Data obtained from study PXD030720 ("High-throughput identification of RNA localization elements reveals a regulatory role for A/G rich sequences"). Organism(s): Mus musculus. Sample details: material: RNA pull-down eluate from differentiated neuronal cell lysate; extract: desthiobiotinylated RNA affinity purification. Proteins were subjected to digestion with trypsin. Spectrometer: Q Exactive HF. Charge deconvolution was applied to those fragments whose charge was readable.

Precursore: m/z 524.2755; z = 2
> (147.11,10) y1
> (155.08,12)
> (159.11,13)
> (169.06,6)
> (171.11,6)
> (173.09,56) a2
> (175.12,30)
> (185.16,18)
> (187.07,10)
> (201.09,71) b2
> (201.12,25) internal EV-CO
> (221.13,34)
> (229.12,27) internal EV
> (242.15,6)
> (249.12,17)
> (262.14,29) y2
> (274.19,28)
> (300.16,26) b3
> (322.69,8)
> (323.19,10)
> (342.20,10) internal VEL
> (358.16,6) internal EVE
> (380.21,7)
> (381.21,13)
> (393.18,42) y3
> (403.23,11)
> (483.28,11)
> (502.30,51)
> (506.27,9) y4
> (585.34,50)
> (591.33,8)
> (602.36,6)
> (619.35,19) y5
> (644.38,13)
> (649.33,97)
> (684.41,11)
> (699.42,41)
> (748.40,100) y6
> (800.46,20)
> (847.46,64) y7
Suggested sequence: AEVELIMDK (0.99)
Modified residues: none; Formula: C45H78N10O16S; Calculated mass: 1046.5318 Da; Error: +4.4 ppm; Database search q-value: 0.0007; Measured neutral mass: 1046.536 Da; Stretches of unproven order: A1-E2